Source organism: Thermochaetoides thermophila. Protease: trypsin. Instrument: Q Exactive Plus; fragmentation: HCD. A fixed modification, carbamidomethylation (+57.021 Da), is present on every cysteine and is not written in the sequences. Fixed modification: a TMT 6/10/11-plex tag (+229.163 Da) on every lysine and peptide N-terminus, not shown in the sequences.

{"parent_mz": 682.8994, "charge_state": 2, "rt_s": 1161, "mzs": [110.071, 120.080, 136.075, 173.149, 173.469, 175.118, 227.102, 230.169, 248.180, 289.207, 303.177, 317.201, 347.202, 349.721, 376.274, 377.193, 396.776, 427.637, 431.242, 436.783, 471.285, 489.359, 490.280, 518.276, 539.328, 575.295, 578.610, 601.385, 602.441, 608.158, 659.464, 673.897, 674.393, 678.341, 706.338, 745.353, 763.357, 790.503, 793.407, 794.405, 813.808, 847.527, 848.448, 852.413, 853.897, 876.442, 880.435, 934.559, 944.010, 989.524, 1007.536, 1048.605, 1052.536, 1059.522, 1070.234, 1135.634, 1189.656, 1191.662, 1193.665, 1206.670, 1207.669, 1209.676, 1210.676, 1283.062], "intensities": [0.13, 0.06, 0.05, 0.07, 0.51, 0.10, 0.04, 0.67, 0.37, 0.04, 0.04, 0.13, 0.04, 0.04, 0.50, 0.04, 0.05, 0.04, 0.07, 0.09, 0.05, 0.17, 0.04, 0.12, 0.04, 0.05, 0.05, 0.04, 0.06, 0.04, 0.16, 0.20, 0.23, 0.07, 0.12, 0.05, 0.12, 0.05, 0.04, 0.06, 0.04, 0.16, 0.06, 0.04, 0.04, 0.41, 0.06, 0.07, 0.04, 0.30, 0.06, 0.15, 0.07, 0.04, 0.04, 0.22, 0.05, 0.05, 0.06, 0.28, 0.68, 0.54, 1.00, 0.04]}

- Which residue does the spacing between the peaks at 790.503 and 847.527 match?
  Gap of 57.024 observed, consistent with residue mass 57.021 for glycine (G).

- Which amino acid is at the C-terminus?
  Residue: lysine (K).

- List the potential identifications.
  SNSGMGLIK
How sure: 99%
Lower-ranked matches: none

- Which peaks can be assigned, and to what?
  230.169: cleaved tag
376.274: y1
876.442: b7
989.524: b8
674.393: parent-NH3++
673.897: parent-H2O++
489.359: y2
847.527: y6
659.464: y4
1048.605: y8
317.201: b1
763.357: b6
706.338: b5
518.276: b3
431.242: b2
934.559: y7
678.341: a5
848.448: a7
602.441: y3
575.295: b4
790.503: y5
745.353: b6-H2O
490.280: a3
289.207: a1

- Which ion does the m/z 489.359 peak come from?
  That's y2 at m/z 489.359, in other words the last 2 residues (IK), charge 1+.

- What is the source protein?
  WD repeat-containing protein JIP5 (CTHT_0048010, G0SAW3, Chaetomium thermophilum), residues 51 to 59.

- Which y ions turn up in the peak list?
  y1, y2, y3, y4, y5, y6, y7 and y8.